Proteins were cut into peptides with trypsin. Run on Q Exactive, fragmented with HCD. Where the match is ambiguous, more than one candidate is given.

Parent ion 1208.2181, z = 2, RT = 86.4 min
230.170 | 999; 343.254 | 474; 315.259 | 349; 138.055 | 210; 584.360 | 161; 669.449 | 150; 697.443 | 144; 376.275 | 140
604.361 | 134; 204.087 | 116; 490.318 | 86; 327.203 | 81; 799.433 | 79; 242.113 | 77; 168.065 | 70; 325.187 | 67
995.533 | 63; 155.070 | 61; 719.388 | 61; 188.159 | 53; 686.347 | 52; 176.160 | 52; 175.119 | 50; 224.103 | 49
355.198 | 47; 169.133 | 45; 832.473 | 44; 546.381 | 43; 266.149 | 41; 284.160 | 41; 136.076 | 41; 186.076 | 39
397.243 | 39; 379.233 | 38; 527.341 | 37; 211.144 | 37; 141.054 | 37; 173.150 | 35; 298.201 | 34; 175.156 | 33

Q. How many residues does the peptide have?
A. Length: 18 residues.

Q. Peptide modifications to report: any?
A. Yes, a TMT 6/10/11-plex tag on the N-terminus and a TMT 6/10/11-plex tag on K18.

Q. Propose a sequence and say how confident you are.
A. [+229.1629]-LPSGLPVSLLTLYLDNNK[+229.1629], almost certain

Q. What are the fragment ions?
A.
* 376.275 = y1
* 490.318 = y2
* 604.361 = y3
* 719.388 = y4
* 832.473 = y5
* 995.533 = y6
* 343.254 = b1
* 527.341 = b3
* 584.360 = b4
* 697.443 = b5
* 315.259 = a1
* 669.449 = a5
* 224.103 = internal PSG-H2O
* 242.113 = internal PSG
* 266.149 = internal PVS-H2O
* 284.160 = internal PVS
* 355.198 = internal PSGL
* 397.243 = internal LPVS
* 136.076 = immonium Y
* 230.170 = tag ion

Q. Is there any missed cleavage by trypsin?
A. No, none.